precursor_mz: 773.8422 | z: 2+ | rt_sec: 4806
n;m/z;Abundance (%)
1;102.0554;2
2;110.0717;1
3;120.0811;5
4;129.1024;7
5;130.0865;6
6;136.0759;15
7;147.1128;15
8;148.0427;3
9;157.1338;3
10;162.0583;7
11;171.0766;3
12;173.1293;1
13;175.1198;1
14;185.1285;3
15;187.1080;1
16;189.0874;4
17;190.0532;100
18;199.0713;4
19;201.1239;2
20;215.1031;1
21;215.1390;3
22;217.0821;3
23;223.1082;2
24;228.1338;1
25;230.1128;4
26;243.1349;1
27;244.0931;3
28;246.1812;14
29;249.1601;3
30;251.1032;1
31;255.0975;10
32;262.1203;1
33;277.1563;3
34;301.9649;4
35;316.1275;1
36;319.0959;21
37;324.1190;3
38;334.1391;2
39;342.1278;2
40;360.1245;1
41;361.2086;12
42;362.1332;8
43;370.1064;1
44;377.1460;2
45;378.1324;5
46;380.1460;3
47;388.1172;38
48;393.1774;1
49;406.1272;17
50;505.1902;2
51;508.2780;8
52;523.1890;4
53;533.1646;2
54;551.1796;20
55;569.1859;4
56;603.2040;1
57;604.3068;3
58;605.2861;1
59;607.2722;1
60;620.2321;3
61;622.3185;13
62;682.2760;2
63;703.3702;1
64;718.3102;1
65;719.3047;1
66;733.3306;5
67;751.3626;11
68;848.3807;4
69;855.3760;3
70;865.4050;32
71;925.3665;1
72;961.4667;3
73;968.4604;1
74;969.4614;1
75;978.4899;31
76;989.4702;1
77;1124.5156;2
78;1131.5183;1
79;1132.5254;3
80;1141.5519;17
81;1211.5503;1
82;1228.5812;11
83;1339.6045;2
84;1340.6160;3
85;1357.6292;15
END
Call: [+42.0106]-M[+15.9949]ESYLNENFDVK (0.99)
Modifications: acetylation on the N-terminus and oxidation on M1
Theoretical neutral mass: 1545.6657 Da
Precursor mass error: +2.7 ppm
Matched intensity: 88%
Bond coverage: 11 of 11
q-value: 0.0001
Precursor neutral mass: 1545.670 Da
Order not fixed by the main ion series: none
What each peak is:
102.0554  Imm-E
120.0811  Imm-F
129.1024  y1-H2O
130.0865  y1-NH3
136.0759  Imm-Y
147.1128  y1
162.0583  a1
187.1080  internal DV-CO
189.0874  internal ES-CO
190.0532  b1
199.0713  internal ES-H2O
215.1031  internal DV
217.0821  internal ES
223.1082  internal SY-CO
228.1338  internal LN
244.0931  internal NE
246.1812  y2
249.1601  internal YL-CO
251.1032  internal SY
255.0975  b2-CH4SO
262.1203  internal NF
277.1563  internal YL
319.0959  b2
342.1278  b3-CH4SO
361.2086  y3
362.1332  internal ESY-H2O
377.1460  internal NFD
378.1324  a3
380.1460  internal ESY
388.1172  b3-H2O
406.1272  b3
505.1902  b4-CH4SO
508.2780  y4
551.1796  b4-H2O
569.1859  b4
604.3068  y5-H2O
622.3185  y5
682.2760  b5
751.3626  y6
848.3807  y7-NH3
865.4050  y7
925.3665  b7
961.4667  y8-NH3
978.4899  y8
1124.5156  y9-NH3
1141.5519  y9
1211.5503  y10-NH3
1228.5812  y10
1339.6045  y11-H2O
1340.6160  y11-H2O iso1
1357.6292  y11

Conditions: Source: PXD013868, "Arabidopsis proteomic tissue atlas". The sample is from Arabidopsis thaliana. Experimental condition: strain: Columbia-0; genotype: wild type. The peptides result from digestion with trypsin. Data were collected with HCD fragmentation on Q Exactive HF.